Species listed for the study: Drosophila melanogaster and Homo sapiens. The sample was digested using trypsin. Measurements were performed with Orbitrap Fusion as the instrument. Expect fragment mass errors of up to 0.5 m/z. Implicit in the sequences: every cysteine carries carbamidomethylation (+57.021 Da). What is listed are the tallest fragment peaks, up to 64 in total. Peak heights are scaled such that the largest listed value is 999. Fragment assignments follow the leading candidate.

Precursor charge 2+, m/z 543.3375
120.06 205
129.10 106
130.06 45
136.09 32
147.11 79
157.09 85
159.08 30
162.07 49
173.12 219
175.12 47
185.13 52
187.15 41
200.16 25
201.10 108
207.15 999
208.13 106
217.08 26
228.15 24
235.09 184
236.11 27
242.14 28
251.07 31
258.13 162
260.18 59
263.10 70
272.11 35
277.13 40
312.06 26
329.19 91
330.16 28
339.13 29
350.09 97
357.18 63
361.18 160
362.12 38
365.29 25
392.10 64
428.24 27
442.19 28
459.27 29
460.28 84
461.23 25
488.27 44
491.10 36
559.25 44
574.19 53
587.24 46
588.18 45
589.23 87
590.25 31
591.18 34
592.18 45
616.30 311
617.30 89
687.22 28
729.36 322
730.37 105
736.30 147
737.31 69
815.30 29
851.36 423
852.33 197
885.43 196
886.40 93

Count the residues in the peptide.
A total of 11 residues.

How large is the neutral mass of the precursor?
The calculation (m/z − 1.00728) × 2 returns 1084.660 Da.

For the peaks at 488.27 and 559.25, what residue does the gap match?
A residue mass of 71.04, that of alanine (A), matches the observed gap of 70.98.

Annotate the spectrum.
157.09 (y(1)-H2O), 173.12 (a(2)), 175.12 (y(1)), 201.10 (b(2)), 258.13 (b(3)), 329.19 (a(4)), 339.13 (b(4)-H2O), 357.18 (b(4)), 442.19 (a(5)), 488.27 (y(4)), 559.25 (y(5)), 616.30 (y(6)), 617.30 (y(6) M+1), 729.36 (y(7)), 730.37 (y(7) M+1), 885.43 (y(9)), 886.40 (y(9) M+1)

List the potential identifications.
SLGVLGAVTLR (confidence 0.99)

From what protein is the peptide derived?
RNA polymerase II elongation factor Ell (Ell, Q9VW51, Drosophila melanogaster), residues 130 to 140; number of other genes with the same peptide: 1.

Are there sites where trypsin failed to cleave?
Missed cleavages: none.

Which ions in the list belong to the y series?
y1, y4, y5, y6, y7 and y9.